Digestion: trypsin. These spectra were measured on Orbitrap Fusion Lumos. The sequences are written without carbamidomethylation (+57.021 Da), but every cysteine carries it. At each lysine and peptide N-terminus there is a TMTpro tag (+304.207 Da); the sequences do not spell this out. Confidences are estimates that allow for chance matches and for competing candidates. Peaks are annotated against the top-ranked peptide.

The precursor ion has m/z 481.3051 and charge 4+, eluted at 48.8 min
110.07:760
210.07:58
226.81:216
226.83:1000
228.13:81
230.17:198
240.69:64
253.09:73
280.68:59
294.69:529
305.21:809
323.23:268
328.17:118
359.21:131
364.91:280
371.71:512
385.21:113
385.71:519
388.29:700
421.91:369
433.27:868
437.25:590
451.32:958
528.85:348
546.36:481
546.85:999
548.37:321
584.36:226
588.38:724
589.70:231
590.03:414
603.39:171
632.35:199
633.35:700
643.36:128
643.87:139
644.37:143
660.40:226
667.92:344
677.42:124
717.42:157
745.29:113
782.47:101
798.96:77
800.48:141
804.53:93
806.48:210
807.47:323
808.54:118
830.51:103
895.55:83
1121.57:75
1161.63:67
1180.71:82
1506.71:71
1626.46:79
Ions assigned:
* 451.32 = y(1)
* 588.38 = y(2)
* 294.69 = y(2)++
* 717.42 = y(3)
* 359.21 = y(3)++
* 830.51 = y(4)
* 433.27 = b(1)
* 546.36 = b(2)
* 660.40 = b(3)
* 546.85 = b(4)++
* 603.39 = b(5)++
* 667.92 = b(6)++
* 110.07 = imm. H
* 305.21 = intact tag
Ranking:
  QLNKLQ(deam)HK 0.99
PTMs: deamidation on Q6
Formula: C68[13C]21H151N17[15N]6O22
Error: -0.9 ppm
Matched intensity: 42%
Bonds covered: 7 of 7
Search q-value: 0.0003
Precursor neutral mass: 1921.191 Da
Residues the ladder does not order: none